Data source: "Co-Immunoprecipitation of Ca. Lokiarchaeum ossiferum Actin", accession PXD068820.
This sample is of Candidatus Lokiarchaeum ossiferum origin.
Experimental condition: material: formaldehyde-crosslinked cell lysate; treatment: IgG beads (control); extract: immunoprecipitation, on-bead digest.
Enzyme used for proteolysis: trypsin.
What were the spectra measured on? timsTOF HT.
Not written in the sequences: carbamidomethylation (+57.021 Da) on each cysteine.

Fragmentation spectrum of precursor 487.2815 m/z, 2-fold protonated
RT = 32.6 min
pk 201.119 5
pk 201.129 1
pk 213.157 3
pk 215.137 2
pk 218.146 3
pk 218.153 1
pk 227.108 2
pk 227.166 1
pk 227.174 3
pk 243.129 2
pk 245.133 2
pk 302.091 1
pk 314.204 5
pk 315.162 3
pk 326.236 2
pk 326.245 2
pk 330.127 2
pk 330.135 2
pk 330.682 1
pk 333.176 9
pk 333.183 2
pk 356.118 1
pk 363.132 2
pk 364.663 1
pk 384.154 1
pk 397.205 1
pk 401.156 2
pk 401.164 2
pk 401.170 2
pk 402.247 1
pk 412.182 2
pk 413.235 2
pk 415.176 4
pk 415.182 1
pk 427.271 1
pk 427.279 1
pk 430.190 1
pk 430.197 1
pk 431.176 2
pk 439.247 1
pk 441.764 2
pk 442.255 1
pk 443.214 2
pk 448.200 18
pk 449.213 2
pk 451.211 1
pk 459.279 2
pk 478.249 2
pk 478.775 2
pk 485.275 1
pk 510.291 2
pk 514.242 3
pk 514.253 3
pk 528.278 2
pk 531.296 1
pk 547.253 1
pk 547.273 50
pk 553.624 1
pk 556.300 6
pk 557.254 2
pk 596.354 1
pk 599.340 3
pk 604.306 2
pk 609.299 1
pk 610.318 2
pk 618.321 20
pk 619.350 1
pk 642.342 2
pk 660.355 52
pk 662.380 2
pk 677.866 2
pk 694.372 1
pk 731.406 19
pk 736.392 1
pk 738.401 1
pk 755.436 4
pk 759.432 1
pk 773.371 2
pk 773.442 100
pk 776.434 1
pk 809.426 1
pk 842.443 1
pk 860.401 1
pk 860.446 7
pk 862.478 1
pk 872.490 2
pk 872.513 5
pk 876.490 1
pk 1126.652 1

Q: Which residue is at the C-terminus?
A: Lysine [K].

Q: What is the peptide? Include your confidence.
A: TVLIVDDAK
Estimated confidence: very high, 99%
Could also be: none

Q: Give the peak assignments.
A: y(2) = 218.15 | y(3) = 333.18 | y(4) = 448.20 | y(5) = 547.27 | y(6) = 660.36 | y(6)(2+) = 330.68 | y(7) = 773.44 | y(8) = 872.51 | b(2) = 201.12 | b(3) = 314.20 | y(3)-H2O = 315.16 | y(4)-H2O = 430.19 | y(4)-NH3 = 431.18 | y(6)-H2O = 642.34 | y(7)-H2O = 755.44 | b(7)-H2O = 738.40 | b(8)-H2O = 809.43 | p-NH3(2+) = 478.78 | int. LI = 227.17 | int. VLI = 326.25 | int. VDD = 330.13 | int. VDDA = 401.16 | int. IVDD = 443.21
Probably co-isolated: IEISELNR, 2+, precursor 487.27. Ions: y(3) = 402.25 | y(5) = 618.32 | y(6) = 731.41 | y(7) = 860.45